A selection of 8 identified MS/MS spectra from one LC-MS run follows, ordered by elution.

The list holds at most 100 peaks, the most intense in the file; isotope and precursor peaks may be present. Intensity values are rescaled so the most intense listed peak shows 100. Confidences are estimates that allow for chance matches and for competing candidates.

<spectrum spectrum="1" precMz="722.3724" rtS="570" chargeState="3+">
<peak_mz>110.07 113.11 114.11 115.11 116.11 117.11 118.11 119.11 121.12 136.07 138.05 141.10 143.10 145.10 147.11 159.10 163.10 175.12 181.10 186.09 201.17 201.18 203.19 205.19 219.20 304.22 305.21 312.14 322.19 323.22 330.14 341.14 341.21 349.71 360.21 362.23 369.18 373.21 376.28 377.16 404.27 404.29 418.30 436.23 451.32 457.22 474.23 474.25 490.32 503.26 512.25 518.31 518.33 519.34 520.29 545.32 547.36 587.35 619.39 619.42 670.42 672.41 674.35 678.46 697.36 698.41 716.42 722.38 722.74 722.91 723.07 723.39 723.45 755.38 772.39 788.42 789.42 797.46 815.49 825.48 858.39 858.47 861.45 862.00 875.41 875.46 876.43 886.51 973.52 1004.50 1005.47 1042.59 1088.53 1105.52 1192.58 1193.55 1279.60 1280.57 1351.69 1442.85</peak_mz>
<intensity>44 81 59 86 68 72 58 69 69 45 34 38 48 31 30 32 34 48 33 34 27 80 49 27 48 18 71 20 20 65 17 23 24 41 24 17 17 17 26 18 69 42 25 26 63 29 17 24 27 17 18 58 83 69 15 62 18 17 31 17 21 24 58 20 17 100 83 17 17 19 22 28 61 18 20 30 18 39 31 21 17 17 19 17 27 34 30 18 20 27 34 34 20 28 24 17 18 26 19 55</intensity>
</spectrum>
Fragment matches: 175.12 -> y1 +R | 474.25 -> y4 +NAN | 674.35 -> y6 +SI | 788.42 -> y7 +N | 1105.52 -> y10 +TES | 1192.58 -> y11 +S | 1279.60 -> y12 +S | 404.29 -> b1 +[iTRAQ8plex]-V | 518.33 -> b2 +N | 716.42 -> b4 +PT | 815.49 -> b5 +V | 457.22 -> y4-NH3 | 698.41 -> b4-H2O | 1042.59 -> b8-H2O | 376.28 -> a1 | 490.32 -> a2 | 722.38 -> precursor+++ | 113.11 -> reporter | 114.11 -> reporter | 115.11 -> reporter | 116.11 -> reporter | 117.11 -> reporter | 118.11 -> reporter | 119.11 -> reporter | 121.12 -> reporter | 789.42 -> y7 M+1
Possible sequences: {"[iTRAQ8plex]-VNPTVASSTESNSINANR": 0.99}
Residues whose order the peaks leave open: P3-T4, T9-S11, S13-I14, N15-N17

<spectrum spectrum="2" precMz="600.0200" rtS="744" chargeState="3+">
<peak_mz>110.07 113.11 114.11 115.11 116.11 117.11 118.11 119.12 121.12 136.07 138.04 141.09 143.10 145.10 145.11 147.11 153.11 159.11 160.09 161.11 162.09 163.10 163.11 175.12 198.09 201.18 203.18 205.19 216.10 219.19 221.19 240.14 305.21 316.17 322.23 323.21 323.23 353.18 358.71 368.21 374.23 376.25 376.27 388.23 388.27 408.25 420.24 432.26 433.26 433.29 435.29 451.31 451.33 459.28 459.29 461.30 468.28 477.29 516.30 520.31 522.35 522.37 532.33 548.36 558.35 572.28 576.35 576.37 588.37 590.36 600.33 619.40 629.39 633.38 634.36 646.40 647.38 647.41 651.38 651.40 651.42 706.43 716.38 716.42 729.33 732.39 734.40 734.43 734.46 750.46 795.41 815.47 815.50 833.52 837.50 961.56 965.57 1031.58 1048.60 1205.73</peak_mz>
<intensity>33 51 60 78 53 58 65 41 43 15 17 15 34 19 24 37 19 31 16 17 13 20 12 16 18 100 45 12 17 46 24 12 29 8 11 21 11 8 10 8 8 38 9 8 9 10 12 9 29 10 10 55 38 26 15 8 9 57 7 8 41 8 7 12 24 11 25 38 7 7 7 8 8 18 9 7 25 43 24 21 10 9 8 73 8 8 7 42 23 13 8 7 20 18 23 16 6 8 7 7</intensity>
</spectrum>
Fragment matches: 522.35 -> y2 +AK[iTRAQ8plex] | 651.40 -> y3 +E | 750.46 -> y4 +V | 837.50 -> y5 +S | 965.57 -> y6 +Q | 376.25 -> b1 +[iTRAQ8plex]-A | 477.29 -> b2 +T | 576.37 -> b3 +V | 647.41 -> b4 +A | 734.43 -> b5 +S | 833.52 -> b6 +V | 961.56 -> b7 +Q | 1048.60 -> b8 +S | 633.38 -> y3-H2O | 634.36 -> y3-NH3 | 459.29 -> b2-H2O | 558.35 -> b3-H2O | 629.39 -> b4-H2O | 716.42 -> b5-H2O | 815.50 -> b6-H2O | 1031.58 -> b8-NH3 | 305.21 -> intact tag | 113.11 -> reporter | 114.11 -> reporter | 115.11 -> reporter | 116.11 -> reporter | 117.11 -> reporter | 118.11 -> reporter | 119.12 -> reporter | 121.12 -> reporter
Possible sequences: {"[iTRAQ8plex]-ATVASVQSVEAK[iTRAQ8plex]": 0.99}
Residues whose order the peaks leave open: A11-K12

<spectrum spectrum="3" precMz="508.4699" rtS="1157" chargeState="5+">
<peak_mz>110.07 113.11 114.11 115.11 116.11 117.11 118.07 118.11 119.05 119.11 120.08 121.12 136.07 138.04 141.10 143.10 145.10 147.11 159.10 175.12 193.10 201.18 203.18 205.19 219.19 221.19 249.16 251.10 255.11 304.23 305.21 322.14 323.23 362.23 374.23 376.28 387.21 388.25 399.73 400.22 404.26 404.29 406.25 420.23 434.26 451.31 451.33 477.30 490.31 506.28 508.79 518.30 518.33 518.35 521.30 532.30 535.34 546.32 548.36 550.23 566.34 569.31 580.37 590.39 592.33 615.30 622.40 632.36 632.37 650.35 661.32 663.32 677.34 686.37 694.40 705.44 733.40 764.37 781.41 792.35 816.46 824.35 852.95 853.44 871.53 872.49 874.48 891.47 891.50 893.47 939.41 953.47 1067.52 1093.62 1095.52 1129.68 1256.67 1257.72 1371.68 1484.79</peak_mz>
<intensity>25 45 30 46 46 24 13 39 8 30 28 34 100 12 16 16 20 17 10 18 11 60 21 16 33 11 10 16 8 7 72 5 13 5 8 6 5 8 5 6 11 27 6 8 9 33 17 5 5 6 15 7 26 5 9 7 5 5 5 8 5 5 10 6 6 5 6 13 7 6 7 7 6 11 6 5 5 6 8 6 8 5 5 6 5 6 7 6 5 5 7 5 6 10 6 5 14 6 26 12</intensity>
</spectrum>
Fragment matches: 451.31 -> y1 +K[iTRAQ8plex] | 580.37 -> y2 +E | 1093.62 -> y6 | 1256.67 -> y7 +Y | 1371.68 -> y8 +D | 686.37 -> y8++ | 1484.79 -> y9 +I | 852.95 -> y11++ +GY | 404.29 -> b1 +[iTRAQ8plex]-V | 518.33 -> b2 +N | 632.37 -> b3 +N | 891.47 -> b6 +TTG | 677.34 -> y8-H2O++ | 816.46 -> b5-H2O | 874.48 -> b6-NH3 | 376.28 -> a1 | 322.14 -> internal TGY | 550.23 -> internal DYDR | 136.07 -> imm(Y) | 113.11 -> reporter | 114.11 -> reporter | 115.11 -> reporter | 116.11 -> reporter | 117.11 -> reporter | 118.11 -> reporter | 119.11 -> reporter | 121.12 -> reporter
Possible sequences: {"[iTRAQ8plex]-VNNTTGYIDYDRLEEK[iTRAQ8plex]": 0.99}
Residues whose order the peaks leave open: D11-E14

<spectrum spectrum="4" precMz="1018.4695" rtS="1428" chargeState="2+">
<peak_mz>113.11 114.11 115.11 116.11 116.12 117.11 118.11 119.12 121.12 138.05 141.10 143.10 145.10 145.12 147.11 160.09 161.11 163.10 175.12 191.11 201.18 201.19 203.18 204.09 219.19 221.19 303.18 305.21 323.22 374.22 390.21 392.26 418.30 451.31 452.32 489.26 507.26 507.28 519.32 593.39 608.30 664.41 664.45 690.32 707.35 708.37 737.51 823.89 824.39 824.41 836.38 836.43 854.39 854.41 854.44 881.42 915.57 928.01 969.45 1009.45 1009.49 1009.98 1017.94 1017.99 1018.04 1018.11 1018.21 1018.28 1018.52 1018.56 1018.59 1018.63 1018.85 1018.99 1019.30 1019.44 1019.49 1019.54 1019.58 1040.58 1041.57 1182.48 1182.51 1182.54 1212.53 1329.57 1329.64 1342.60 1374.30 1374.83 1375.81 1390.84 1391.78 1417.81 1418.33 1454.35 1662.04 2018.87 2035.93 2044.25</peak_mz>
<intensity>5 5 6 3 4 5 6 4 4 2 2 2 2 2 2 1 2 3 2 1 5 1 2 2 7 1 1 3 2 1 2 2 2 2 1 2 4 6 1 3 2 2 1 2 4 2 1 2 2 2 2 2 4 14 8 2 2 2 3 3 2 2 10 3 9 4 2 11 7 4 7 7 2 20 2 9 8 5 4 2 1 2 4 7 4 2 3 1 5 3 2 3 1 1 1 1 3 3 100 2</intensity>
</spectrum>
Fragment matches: 175.12 -> y1 +R | 390.21 -> y4 +GAS | 707.35 -> y7 +PGY | 854.41 -> y8 +F | 969.45 -> y9 +D | 1212.53 -> y11 +GW | 507.28 -> b2 +[iTRAQ8plex]-SD | 824.39 -> b5 +TSE | 881.42 -> b6 +G | 1182.51 -> b8 +WD | 1329.57 -> b9 +F | 690.32 -> y7-NH3 | 489.26 -> b2-H2O | 1009.45 -> precursor-H2O++ | 2035.93 -> precursor | 305.21 -> intact tag | 113.11 -> reporter | 114.11 -> reporter | 115.11 -> reporter | 116.11 -> reporter | 116.12 -> reporter | 117.11 -> reporter | 118.11 -> reporter | 119.12 -> reporter | 121.12 -> reporter
Possible sequences: {"[iTRAQ8plex]-SDTSEGWDFPGYGASR": 0.99}
Residues whose order the peaks leave open: S1-D2, T3-E5, P10-Y12, G13-S15

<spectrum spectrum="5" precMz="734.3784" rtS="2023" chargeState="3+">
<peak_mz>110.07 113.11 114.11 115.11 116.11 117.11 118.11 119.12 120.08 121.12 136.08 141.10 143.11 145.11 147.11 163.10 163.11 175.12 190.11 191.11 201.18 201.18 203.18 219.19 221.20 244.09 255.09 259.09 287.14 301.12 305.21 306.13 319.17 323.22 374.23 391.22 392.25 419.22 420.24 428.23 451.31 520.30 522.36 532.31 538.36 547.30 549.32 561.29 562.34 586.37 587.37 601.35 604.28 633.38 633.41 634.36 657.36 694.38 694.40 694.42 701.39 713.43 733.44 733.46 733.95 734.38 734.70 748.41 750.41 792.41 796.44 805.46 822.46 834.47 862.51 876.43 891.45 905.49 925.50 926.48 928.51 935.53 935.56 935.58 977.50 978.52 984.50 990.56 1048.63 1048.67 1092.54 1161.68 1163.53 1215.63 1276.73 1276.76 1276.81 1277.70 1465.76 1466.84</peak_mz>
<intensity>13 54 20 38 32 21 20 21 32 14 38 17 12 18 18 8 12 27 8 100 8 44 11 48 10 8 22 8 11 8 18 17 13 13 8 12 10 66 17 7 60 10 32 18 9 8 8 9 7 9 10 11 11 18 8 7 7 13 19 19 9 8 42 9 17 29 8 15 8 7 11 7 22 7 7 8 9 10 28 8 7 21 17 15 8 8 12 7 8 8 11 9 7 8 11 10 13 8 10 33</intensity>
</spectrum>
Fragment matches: 175.12 -> y1 +R | 319.17 -> y3 +GS | 561.29 -> y5 +IE | 876.43 -> y8 +ESV | 977.50 -> y9 +T | 392.25 -> b1 +[iTRAQ8plex]-S | 520.30 -> b2 +Q | 633.38 -> b3 +L | 796.44 -> b4 +Y | 925.50 -> b5 +E | 734.38 -> precursor+++ | 136.08 -> imm(Y) | 113.11 -> reporter | 114.11 -> reporter | 115.11 -> reporter | 116.11 -> reporter | 117.11 -> reporter | 118.11 -> reporter | 119.12 -> reporter | 121.12 -> reporter
Possible sequences: {"[iTRAQ8plex]-SQLYEIADTESVIEGSR": 0.90}
Residues whose order the peaks leave open: I6-D8, E10-V12, I13-E14, G15-S16

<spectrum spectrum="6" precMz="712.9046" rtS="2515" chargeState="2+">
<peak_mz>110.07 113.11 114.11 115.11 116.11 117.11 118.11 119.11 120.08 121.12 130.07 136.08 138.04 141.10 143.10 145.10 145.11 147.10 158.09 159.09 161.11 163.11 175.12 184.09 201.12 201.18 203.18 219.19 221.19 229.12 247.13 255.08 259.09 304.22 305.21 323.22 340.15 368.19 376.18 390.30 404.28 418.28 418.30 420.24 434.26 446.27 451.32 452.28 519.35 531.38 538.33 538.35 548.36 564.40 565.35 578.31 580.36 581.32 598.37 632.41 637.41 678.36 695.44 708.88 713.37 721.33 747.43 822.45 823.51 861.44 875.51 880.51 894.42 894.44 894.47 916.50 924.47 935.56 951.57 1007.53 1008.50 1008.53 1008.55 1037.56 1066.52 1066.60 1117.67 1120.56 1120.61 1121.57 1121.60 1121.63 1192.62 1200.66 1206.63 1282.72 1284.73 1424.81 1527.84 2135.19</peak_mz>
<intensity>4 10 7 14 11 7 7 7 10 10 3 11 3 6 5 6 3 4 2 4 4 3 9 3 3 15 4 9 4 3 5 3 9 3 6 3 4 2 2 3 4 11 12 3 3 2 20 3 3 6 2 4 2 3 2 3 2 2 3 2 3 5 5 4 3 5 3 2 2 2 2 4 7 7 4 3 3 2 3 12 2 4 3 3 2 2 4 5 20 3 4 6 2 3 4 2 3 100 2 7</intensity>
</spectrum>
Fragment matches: 175.12 -> y1 +R | 446.27 -> y4 +SLA | 678.36 -> y6 +MT | 894.44 -> y8 +SE | 1007.53 -> y9 +I | 418.30 -> b1 +[iTRAQ8plex]-L | 531.38 -> b2 +I | 1066.60 -> b7 | 158.09 -> y1-NH3 | 390.30 -> a1 | 1424.81 -> precursor | 305.21 -> intact tag | 113.11 -> reporter | 114.11 -> reporter | 115.11 -> reporter | 116.11 -> reporter | 117.11 -> reporter | 118.11 -> reporter | 119.11 -> reporter | 121.12 -> reporter | 1008.53 -> y9 M+1
Possible sequences: {"[iTRAQ8plex]-LISEMTSLAR": 0.90}
Residues whose order the peaks leave open: S3-E4, M5-T6, L8-A9

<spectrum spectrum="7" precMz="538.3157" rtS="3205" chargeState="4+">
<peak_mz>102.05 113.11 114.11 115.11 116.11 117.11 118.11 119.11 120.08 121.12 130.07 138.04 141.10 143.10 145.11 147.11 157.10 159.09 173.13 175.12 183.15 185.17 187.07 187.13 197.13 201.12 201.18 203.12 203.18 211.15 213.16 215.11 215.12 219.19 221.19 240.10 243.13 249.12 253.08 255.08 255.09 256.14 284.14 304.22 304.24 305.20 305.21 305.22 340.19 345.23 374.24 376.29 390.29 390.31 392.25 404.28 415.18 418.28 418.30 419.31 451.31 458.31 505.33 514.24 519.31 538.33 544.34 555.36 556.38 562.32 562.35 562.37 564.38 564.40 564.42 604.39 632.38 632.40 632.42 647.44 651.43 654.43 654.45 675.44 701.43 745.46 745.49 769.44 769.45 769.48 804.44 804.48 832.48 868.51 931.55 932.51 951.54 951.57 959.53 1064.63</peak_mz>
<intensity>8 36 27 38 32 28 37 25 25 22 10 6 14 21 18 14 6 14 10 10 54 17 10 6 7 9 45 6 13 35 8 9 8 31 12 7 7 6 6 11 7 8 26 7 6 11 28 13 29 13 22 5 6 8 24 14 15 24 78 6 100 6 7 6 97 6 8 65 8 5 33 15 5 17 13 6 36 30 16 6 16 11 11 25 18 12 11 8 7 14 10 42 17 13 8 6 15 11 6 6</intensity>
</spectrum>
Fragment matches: 451.31 -> y1 +K[iTRAQ8plex] | 564.40 -> y2 +I | 418.30 -> b1 +[iTRAQ8plex]-I | 701.43 -> b3 +PW | 832.48 -> b4 +M | 931.55 -> b5 +V | 675.44 -> y3-H2O | 804.48 -> y4-NH3 | 390.31 -> a1 | 415.18 -> internal PWM | 102.05 -> imm(E) | 159.09 -> imm(W) | 113.11 -> reporter | 114.11 -> reporter | 115.11 -> reporter | 116.11 -> reporter | 117.11 -> reporter | 118.11 -> reporter | 119.11 -> reporter | 121.12 -> reporter
Possible sequences: {"[iTRAQ8plex]-IPWMVIVGEQEIK[iTRAQ8plex]": 0.99}
Residues whose order the peaks leave open: P2-W3, I6-E11

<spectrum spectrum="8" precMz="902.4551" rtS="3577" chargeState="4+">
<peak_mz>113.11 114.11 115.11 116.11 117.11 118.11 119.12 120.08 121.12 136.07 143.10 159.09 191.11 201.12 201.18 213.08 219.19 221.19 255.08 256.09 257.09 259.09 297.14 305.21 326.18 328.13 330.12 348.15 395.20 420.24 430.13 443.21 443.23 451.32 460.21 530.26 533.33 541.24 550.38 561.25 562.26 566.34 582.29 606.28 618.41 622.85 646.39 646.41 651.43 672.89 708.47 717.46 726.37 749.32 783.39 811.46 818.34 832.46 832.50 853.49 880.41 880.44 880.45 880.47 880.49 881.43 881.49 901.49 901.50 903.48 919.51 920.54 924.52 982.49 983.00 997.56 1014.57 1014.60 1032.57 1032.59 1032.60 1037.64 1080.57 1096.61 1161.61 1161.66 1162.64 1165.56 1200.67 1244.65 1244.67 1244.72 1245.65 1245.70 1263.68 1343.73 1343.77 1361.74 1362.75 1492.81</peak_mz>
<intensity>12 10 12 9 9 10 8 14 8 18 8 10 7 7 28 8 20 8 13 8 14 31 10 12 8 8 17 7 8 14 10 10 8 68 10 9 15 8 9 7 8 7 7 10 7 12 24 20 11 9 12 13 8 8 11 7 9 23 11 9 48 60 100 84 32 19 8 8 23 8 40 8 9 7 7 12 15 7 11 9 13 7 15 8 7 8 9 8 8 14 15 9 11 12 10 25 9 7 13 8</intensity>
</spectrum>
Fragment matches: 451.32 -> y1 +K[iTRAQ8plex] | 566.34 -> y2 +D | 726.37 -> y3 +C[Carbamidomethyl] | 783.39 -> y4 +G | 880.45 -> y5 +P | 1080.57 -> y7 +SI | 420.24 -> b1 +[iTRAQ8plex]-D | 533.33 -> b2 +L | 646.41 -> b3 +I | 832.46 -> b5 +AD | 919.51 -> b6 +S | 1032.59 -> b7 +I | 1161.61 -> b8 +E | 1361.74 -> b10 +TV | 1492.81 -> b11 +M | 1014.57 -> b7-H2O | 1244.67 -> b9-H2O | 1343.73 -> b10-H2O | 618.41 -> a3 | 136.07 -> imm(Y) | 159.09 -> imm(W) | 305.21 -> intact tag | 113.11 -> reporter | 114.11 -> reporter | 115.11 -> reporter | 116.11 -> reporter | 117.11 -> reporter | 118.11 -> reporter | 119.12 -> reporter | 121.12 -> reporter
Possible sequences: {"[iTRAQ8plex]-DLIADSIETVMSAQWYDGNISIPGC[Carbamidomethyl]DK[iTRAQ8plex]": 0.99}
Residues whose order the peaks leave open: A4-D5, T9-V10, S12-I20, S21-I22

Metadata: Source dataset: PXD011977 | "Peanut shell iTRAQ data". The sample was sourced from Arachis hypogaea. Sample details: run type: fraction series; material: shell; extract: high-pH reversed-phase peptide fraction; itraq channels: mixed treatment conditions. Enzymatic digestion was performed using trypsin. Note that the instrument was TripleTOF 5600.